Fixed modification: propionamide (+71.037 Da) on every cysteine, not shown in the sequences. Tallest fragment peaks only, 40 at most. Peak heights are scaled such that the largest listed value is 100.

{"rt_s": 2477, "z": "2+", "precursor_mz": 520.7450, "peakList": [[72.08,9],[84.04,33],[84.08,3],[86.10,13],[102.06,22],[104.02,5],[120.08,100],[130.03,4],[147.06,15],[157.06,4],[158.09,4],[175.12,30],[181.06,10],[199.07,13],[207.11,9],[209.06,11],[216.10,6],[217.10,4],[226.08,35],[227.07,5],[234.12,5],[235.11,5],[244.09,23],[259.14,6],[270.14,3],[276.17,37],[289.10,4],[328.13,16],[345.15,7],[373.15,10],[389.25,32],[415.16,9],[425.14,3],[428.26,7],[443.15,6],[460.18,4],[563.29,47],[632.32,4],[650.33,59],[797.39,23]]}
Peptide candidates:
1) ENFSCLTR, probability 0.99
Modifications: only the fixed ones
Formula: C43H69N13O15S
Calculated monoisotopic mass: 1039.4757 Da
Precursor mass error: -0.2 ppm
Explained intensity: 79%
Bonds covered: 6 of 7
Taxon: Homo sapiens
Observed mass: 1039.475 Da
Residues whose order the peaks leave open: E1-N2
Fragment ions: 175.12 (y1); 276.17 (y2); 389.25 (y3); 563.29 (y4); 650.33 (y5); 797.39 (y6); 244.09 (b2); 158.09 (y1-NH3); 259.14 (y2-NH3); 632.32 (y5-H2O); 226.08 (b2-H2O); 227.07 (b2-NH3); 373.15 (b3-H2O); 460.18 (b4-H2O); 102.06 (a1); 216.10 (a2); 207.11 (internal FS-CO); 217.10 (internal FS-H2O); 235.11 (internal FS); 84.04 (E-H2O immonium); 86.10 (L/I immonium); 120.08 (F immonium)

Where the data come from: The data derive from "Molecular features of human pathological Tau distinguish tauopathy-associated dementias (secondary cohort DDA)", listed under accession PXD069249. Sample from Homo sapiens. Sample conditions: material: brain tissue, Brodmann area 39; extract: sarkosyl-insoluble fraction; clinical group: progressive supranuclear palsy. Proteins were digested with trypsin. Instrument: Q Exactive HF, HCD.